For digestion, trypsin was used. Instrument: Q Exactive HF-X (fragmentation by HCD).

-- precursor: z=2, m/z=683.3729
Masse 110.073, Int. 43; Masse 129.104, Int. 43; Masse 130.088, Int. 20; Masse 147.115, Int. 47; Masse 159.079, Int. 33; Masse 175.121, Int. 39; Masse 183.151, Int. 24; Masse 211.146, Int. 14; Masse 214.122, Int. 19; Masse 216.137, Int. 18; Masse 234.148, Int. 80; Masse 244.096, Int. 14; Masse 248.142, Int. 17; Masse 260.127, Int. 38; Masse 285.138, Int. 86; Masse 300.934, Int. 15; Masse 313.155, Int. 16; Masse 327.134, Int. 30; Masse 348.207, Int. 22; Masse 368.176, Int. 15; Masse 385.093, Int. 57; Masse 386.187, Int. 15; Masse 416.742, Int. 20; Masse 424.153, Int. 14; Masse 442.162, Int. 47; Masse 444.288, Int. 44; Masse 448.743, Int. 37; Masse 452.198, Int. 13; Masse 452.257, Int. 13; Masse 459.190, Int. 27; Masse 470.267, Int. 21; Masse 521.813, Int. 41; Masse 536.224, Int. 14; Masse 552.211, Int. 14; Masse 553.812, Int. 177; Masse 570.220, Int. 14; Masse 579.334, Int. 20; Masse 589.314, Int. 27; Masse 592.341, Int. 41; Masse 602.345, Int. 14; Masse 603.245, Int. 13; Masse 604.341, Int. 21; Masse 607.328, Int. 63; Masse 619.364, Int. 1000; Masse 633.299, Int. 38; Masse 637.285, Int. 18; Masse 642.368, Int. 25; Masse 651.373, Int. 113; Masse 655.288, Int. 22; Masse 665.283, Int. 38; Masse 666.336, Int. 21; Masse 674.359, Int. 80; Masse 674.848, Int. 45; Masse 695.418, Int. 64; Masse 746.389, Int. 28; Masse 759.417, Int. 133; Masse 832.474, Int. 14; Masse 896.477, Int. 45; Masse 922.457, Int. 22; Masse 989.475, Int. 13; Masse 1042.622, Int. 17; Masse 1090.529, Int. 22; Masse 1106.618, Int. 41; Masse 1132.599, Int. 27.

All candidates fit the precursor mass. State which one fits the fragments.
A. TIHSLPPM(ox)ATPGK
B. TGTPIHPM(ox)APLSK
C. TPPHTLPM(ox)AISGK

B

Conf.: high, 90%
Also possible: TGTPIHPMSPLSK (very low, 5%)
Labelled peaks for the first candidate: 110.073 (imm H) | 129.104 (y(1)-H2O) | 130.088 (y(1)-NH3) | 147.115 (y(1)) | 159.079 (b(2)) | 216.137 (y(2)-H2O) | 234.148 (y(2)) | 260.127 (b(3)) | 348.207 (int. PIH) | 416.742 (y(8)-CH4SO++) | 444.288 (y(4)) | 448.743 (y(8)++) | 452.257 (b(5)-H2O) | 470.267 (b(5)) | 521.813 (y(10)-CH4SO++) | 553.812 (y(10)++) | 579.334 (a(6)) | 589.314 (b(6)-H2O) | 604.341 (y(11)++) | 607.328 (b(6)) | 651.373 (parent-CH4SO++) | 695.418 (y(7)-CH4SO) | 759.417 (y(7)) | 832.474 (y(8)-CH4SO) | 896.477 (y(8)) | 922.457 (b(9)) | 1042.622 (y(10)-CH4SO) | 1106.618 (y(10)) | 1132.599 (b(11))